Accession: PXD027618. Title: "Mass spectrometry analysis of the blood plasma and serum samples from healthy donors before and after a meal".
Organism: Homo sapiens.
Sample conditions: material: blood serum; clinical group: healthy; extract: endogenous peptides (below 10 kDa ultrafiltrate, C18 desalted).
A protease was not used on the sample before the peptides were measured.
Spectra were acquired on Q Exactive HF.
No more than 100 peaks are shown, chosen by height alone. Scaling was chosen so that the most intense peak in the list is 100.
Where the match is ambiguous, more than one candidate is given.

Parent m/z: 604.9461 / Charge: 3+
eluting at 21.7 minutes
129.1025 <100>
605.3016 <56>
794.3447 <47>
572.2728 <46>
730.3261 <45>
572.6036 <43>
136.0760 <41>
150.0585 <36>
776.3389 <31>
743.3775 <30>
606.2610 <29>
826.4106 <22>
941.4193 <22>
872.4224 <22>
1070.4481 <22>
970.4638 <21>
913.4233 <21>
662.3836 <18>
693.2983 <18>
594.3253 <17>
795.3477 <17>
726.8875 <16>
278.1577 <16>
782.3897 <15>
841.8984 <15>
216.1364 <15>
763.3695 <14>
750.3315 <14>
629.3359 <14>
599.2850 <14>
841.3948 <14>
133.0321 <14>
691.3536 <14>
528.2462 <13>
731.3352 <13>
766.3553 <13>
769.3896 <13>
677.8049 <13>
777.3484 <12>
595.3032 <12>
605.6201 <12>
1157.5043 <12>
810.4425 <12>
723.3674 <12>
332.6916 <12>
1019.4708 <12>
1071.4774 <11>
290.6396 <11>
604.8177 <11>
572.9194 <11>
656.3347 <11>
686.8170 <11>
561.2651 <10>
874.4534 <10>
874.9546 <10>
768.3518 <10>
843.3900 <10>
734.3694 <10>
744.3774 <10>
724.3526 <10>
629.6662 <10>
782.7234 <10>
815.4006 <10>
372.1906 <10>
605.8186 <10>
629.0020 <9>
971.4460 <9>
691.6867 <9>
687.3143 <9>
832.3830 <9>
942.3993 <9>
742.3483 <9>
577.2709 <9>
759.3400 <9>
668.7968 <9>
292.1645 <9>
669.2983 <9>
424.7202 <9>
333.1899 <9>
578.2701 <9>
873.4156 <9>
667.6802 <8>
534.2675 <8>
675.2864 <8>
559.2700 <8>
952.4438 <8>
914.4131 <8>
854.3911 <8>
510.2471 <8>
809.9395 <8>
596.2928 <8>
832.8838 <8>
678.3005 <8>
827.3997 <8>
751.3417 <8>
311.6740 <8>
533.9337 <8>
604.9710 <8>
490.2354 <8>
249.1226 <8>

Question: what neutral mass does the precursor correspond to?
1811.816 Da, i.e. (m/z − 1.00728) × 3.

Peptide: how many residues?
Length: 15 residues.

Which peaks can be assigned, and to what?
136.0760 is imm. Y, 150.0585 is y1, 278.1577 is y2, 372.1906 is y6++, 510.2471 is y8++, 528.2462 is y4, 656.3347 is y5, 675.2864 is b6-H2O, 677.8049 is b12-H2O++, 678.3005 is b12-H2O++ M+1, 686.8170 is b12++, 687.3143 is b12++ M+1, 693.2983 is b6, 743.3775 is y6, 744.3774 is y6 M+1, 759.3400 is b13-H2O++, 768.3518 is b13++, 776.3389 is b7-H2O, 777.3484 is b7-H2O M+1, 794.3447 is b7, 795.3477 is b7 M+1, 832.3830 is b14++, 832.8838 is b14++ M+1, 854.3911 is y7-H2O, 872.4224 is y7, 913.4233 is a8, 941.4193 is b8, 1019.4708 is y8, 1070.4481 is b9, 1157.5043 is b10

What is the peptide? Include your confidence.
YNRGDSTFESKSYKM [0.99]

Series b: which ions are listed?
b6, b7, b8, b9, b10, b12, b13 and b14.

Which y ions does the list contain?
y1, y2, y4, y5, y6, y7 and y8.

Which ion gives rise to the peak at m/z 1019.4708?
It is y8 at m/z 1019.4708: the last 8 residues (FESKSYKM), charge 1+.

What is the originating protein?
Fibrinogen alpha chain (FGA, P02671), residues 589 to 603.